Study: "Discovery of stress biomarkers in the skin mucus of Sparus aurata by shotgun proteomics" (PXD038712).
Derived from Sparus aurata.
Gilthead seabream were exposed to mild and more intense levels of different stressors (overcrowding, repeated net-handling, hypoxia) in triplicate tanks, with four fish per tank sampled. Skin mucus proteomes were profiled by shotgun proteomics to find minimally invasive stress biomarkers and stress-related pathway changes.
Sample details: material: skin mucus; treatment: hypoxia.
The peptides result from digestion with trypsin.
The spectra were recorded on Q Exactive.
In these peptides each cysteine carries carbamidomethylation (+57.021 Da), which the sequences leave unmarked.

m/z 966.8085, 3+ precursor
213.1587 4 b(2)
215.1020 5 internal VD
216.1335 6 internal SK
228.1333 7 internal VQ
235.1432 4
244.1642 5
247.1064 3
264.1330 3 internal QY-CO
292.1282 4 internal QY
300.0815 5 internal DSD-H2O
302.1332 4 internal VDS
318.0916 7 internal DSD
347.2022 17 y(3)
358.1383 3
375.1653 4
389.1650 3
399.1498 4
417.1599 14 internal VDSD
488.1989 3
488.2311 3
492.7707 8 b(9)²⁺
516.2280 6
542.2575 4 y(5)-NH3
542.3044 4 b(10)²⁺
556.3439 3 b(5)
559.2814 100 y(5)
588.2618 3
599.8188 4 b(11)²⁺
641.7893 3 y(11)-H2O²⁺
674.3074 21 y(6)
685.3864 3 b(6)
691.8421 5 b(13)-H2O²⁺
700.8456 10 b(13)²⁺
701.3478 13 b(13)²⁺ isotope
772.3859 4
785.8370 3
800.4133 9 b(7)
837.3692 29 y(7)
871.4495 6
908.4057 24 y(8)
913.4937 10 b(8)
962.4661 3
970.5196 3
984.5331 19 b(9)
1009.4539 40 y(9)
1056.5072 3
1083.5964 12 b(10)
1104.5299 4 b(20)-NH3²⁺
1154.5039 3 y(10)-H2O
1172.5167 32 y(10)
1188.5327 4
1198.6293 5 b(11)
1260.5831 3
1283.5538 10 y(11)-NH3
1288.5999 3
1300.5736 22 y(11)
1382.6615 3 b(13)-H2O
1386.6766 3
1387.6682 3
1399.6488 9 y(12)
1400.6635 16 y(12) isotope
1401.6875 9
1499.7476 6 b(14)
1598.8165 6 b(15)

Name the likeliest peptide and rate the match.
LVSKQEDLAVDSDVVQYTAYDPDTAR
Certainty: near certain